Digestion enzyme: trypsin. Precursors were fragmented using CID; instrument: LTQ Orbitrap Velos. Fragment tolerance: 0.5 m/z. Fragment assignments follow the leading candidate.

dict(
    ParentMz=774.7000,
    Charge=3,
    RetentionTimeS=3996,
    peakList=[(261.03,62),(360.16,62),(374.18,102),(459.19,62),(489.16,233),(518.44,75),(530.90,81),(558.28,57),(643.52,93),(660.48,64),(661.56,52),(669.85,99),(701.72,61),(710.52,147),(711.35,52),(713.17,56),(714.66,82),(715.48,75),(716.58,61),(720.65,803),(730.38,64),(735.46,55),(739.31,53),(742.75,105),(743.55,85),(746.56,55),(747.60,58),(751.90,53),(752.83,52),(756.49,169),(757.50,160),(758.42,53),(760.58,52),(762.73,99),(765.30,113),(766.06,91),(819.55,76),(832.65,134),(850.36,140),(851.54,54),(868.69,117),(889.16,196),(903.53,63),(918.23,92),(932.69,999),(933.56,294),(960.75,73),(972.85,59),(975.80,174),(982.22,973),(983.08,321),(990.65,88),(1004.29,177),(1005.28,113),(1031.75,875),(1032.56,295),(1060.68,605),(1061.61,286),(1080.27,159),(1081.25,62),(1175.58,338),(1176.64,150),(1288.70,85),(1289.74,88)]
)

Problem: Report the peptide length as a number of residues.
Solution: 20 residues in total.

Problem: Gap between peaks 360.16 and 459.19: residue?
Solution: The distance between the peaks is 99.03, which fits the residue mass of valine (V), 99.07.

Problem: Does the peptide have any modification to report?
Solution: No, nothing to report.

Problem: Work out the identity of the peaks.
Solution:
y4	518.44
y6 +WD	819.55
y12 2+	710.52
y14 2+ +ED	832.65
y15 2+ +I	889.16
y16 2+ +S	932.69
y17 2+ +V	982.22
y18 2+ +V	1031.75
y19 2+ +P	1080.27
y19 3+	720.65
b2 +YP	261.03
b3 +V	360.16
b4 +V	459.19
b8	903.53

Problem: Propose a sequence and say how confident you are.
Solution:
* YPVVSIEDGLAEDDWDGWKK - 99%

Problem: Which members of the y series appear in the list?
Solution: y4, y6, y12, y14, y15, y16, y17, y18 and y19.

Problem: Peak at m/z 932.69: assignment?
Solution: The signal at m/z 932.69 corresponds to y16 2+, namely the last 16 residues (SIEDGLAEDDWDGWKK), charge 2+.

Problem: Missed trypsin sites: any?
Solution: 1 skipped, after K19.